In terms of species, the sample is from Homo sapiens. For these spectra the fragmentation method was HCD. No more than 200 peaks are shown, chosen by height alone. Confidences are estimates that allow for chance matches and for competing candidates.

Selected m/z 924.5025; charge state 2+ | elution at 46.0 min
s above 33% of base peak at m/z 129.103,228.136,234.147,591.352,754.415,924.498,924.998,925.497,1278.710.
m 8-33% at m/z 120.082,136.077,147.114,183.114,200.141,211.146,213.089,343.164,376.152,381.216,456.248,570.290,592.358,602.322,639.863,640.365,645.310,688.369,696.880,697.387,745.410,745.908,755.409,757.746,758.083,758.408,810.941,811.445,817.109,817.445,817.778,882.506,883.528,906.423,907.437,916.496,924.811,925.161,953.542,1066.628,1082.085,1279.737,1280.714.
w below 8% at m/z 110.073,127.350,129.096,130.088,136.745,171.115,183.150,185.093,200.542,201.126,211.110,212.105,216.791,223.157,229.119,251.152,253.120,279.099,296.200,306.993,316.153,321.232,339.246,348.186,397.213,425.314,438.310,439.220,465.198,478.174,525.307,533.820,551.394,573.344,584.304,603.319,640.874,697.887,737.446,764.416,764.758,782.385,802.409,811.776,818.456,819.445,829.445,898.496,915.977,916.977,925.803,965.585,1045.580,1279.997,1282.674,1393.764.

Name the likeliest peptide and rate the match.
LNIDNPDLAKYPLFSK
Estimated probability: 99%

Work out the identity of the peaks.
120.082	imm F
129.103	y1-H2O
130.088	y1-NH3
136.077	imm Y
147.114	y1
183.150	PL-CO internal
185.093	PD-CO internal
200.141	a2
201.126	ID-CO internal
211.110	b2-NH3
211.146	PL internal
212.105	NP internal
213.089	PD internal
228.136	b2
229.119	ID internal
234.147	y2
343.164	NID internal
381.216	y3
439.220	b4-NH3
456.248	b4
525.307	y9-NH3 2+
533.820	y9 2+
570.290	b5
573.344	y5-H2O
591.352	y5
592.358	y5 M+1
639.863	y11 2+
640.365	y11 2+ M+1
688.369	y12-NH3 2+
696.880	y12 2+
697.387	y12 2+ M+1
697.887	y12 2+ M+2
754.415	y6
782.385	b7
802.409	y14-NH3 2+
810.941	y14 2+
811.445	y14 2+ M+1
882.506	y7
915.977	prec-NH3 2+
924.498	prec 2+
924.998	prec 2+ M+1
925.497	prec 2+ M+2
953.542	y8
1066.628	y9
1278.710	y11

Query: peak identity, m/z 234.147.
What appears at m/z 234.147 is y2, namely the last 2 residues (SK), charge 1+.